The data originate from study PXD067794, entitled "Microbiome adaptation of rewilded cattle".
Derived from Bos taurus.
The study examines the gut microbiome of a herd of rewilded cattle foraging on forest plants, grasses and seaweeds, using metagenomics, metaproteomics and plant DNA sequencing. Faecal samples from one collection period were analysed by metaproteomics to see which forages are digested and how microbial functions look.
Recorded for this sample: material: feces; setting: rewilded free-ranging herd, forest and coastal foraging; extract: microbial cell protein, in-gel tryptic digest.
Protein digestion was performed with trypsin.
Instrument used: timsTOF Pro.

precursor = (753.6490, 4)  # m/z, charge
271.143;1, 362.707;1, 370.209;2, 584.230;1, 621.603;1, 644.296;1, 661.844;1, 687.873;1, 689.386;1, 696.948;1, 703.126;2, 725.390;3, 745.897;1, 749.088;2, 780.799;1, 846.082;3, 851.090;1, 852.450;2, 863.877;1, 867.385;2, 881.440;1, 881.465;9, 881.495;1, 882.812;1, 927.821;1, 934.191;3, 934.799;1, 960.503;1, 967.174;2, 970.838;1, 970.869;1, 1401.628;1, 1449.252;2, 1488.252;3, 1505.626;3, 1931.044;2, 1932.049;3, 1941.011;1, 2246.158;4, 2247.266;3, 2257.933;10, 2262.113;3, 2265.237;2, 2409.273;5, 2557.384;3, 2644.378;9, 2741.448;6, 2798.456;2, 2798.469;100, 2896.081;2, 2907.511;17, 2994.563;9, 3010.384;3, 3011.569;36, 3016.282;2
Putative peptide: NVGVSFYADKPEVTQEQKKEFLDVIK 0.90
PTMs: none | Molecular formula: C137H215N33O43 | Monoisotopic mass: 3010.5652 Da | Share of listed intensity explained: 25% | Neutral mass: 3010.567 Da | Order not shown by the fragments: F6-Y7, D9-K10, P11-K26
Fragment ions: 1931.044: y16, 725.390: y18^3, 749.088: y19^3, 852.450: y21^3, 881.465: y22^3, 2741.448: y23, 2798.456: y24, 1449.252: y25^2, 271.143: b3, 370.209: b4, 3011.569: prec, 1932.049: y16+i